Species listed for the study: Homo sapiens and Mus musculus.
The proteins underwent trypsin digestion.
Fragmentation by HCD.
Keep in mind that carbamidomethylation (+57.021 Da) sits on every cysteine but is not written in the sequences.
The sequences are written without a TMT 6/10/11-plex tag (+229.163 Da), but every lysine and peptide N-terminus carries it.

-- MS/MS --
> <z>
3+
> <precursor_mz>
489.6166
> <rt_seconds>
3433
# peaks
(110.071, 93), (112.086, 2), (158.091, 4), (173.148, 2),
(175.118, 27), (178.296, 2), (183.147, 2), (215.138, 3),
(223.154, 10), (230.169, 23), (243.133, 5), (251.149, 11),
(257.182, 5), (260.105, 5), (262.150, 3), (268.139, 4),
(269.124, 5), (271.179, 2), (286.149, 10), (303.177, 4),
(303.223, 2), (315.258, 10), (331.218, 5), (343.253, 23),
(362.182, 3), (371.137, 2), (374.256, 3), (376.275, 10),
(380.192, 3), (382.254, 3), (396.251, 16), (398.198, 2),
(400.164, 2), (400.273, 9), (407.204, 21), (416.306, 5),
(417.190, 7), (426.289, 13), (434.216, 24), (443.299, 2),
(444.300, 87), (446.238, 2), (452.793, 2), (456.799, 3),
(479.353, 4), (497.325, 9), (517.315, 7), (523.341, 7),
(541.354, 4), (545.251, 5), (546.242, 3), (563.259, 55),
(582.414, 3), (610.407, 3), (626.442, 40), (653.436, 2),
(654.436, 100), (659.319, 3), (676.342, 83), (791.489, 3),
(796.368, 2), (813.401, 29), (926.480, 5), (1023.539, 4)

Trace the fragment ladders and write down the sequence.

For precursor m/z 489.6166 and charge 3+: neutral mass 1465.828 Da.

y series | from C-terminus | start H2O + H+ (19.018):
y1 175.118: +156.100 = R
y2 303.177: +128.059 = Q
y3 434.216: +131.039 = M
y4 563.259: +129.043 = E
y5 676.342: +113.083 = L/I
y6 813.401: +137.059 = H
y7 926.480: +113.079 = L/I
y8 1023.539: +97.059 = P
Step from the final y ion to the whole peptide (MH+): 443.30 = maybe L/I + T, after taking off the terminal +229.16; order not shown

b ions read from the N-terminal end; the starting point is a proton (1.007):
b1 343.253: +342.246 = L/I with the terminal +229.16
b2 444.300: +101.047 = T
b3 541.354: +97.054 = P
b4 654.436: +113.082 = L/I
b5 791.489: +137.053 = H

LTPLHLEMQR, calculated mass 1465.828 Da, is the peptide that was matched. Note that the steps do not separate L from I.

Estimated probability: 99%
Annotation:
- 654.436: b4
- 110.071: immonium H
- 444.300: b2
- 676.342: y5
- 563.259: y4
- 626.442: a4
- 813.401: y6
- 175.118: y1
- 434.216: y3
- 230.169: whole tag
- 343.253: b1
- 407.204: y6(2+)
- 396.251: b5(2+)
- 426.289: b2-H2O
- 251.149: int. LH
- 315.258: a1
- 286.149: y2-NH3
- 223.154: int. LH-CO
- 417.190: y3-NH3
- 517.315: b7(2+)
- 523.341: b3-H2O
- 243.133: int. LE
- 545.251: y4-H2O
- 926.480: y7
- 416.306: a2
- 260.105: int. MQ
- 303.177: y2
- 158.091: y1-NH3
- 541.354: b3
- 1023.539: y8
- 362.182: int. HLE-H2O
- 791.489: b5
- 215.138: int. LE-CO
- 380.192: int. HLE
- 659.319: y5-NH3
- 796.368: y6-NH3
- 452.793: b6(2+)
- 112.086: immonium R-NH3
- 398.198: y6-H2O(2+)